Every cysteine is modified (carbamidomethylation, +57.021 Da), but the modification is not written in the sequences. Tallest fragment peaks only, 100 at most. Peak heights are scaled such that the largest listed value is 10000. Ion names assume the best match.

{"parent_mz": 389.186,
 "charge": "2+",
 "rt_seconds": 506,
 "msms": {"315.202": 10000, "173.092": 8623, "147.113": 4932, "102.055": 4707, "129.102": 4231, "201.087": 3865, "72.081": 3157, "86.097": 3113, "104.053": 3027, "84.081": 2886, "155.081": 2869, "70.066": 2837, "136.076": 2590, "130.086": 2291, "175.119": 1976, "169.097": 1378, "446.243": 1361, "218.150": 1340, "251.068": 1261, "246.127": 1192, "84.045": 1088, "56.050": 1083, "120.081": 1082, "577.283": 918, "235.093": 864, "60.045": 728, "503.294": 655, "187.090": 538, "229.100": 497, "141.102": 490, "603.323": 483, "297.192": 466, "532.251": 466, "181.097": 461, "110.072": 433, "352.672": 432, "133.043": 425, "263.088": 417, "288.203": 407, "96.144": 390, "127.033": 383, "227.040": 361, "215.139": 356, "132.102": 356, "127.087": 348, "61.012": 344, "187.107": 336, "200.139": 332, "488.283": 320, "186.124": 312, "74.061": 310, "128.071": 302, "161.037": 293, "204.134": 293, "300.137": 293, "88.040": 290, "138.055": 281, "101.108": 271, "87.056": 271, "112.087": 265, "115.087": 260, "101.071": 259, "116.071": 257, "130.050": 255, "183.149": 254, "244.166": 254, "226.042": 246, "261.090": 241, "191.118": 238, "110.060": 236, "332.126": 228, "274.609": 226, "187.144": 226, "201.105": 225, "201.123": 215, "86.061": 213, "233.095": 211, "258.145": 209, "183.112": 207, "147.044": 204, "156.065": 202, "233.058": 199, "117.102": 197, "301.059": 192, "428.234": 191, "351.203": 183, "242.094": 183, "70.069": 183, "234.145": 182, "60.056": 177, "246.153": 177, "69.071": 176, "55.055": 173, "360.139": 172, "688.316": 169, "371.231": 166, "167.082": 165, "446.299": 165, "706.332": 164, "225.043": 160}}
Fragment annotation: 147.11 -> y1, 218.15 -> y2, 315.20 -> y3, 446.24 -> y4, 577.28 -> y5, 706.33 -> y6, 201.09 -> b2, 332.13 -> b3, 129.10 -> y1-H2O, 130.09 -> y1-NH3, 200.14 -> y2-H2O, 201.12 -> y2-NH3, 297.19 -> y3-H2O, 428.23 -> y4-H2O, 688.32 -> y6-H2O, 173.09 -> a2, 141.10 -> int. PA-CO, 169.10 -> int. PA, 201.11 -> int. MP-CO, 229.10 -> int. MP, 233.10 -> int. EM-CO, 235.09 -> int. MM-CO, 261.09 -> int. EM, 263.09 -> int. MM, 300.14 -> int. MPA, 360.14 -> int. MMP, 70.07 -> Imm-P, 84.05 -> Imm-E-H2O, 84.08 -> Imm-K-NH3, 101.11 -> Imm-K, 102.06 -> Imm-E, 104.05 -> Imm-M
Match: AEMMPAK
Probability: 98%
Alternatives: -
Modified residues: none
Chemical formula: C32H56N8O10S2
Theoretical neutral mass: 776.3561 Da
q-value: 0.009
Observed mass: 776.357 Da
Stretches of unproven order: none

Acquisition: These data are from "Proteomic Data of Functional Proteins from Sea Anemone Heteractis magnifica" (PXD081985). Digestion enzyme: trypsin. Instrument: Q Exactive, HCD.